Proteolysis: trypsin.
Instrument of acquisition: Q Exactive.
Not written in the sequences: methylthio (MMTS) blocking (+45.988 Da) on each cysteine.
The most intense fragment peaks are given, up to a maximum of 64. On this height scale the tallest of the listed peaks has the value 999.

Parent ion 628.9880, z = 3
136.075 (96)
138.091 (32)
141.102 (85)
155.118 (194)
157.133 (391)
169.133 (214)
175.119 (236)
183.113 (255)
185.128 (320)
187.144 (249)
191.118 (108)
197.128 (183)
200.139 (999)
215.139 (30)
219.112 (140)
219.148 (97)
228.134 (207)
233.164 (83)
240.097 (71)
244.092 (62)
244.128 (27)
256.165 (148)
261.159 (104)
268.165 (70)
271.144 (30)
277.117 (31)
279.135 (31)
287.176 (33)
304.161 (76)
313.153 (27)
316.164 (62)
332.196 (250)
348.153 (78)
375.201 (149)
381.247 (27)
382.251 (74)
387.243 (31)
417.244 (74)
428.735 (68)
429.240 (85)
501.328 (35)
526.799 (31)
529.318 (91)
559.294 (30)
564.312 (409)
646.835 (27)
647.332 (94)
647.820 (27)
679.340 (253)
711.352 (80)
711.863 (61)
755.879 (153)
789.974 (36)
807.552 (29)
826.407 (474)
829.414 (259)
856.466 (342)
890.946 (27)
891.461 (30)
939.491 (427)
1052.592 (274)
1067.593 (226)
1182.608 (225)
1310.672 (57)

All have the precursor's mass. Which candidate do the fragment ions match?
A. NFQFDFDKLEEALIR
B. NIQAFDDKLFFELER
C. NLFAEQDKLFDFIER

Choice C, NLFAEQDKLFDFIER. The b and y ion matches total 1 for A, 5 for B and 14 for C.

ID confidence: confident, 99%
Explained peaks: a2 200.139, y6 826.407, y7 939.491, y4 564.312, y13^2+ 829.414, y5 679.340, internal LFA 332.196, y1 175.119, y8 1067.593, y9 1182.608, b2 228.134, y12^2+ 755.879, b3 375.201, internal FA 219.112, internal FA-CO 191.118, internal LF 261.159, y10-NH3^2+ 647.332, internal LF-CO 233.164, y11-H2O^2+ 711.352, internal FAE 348.153, y2 304.161, y3 417.244, internal QD 244.092, y10 1310.672, internal DK 244.128, y10-H2O^2+ 646.835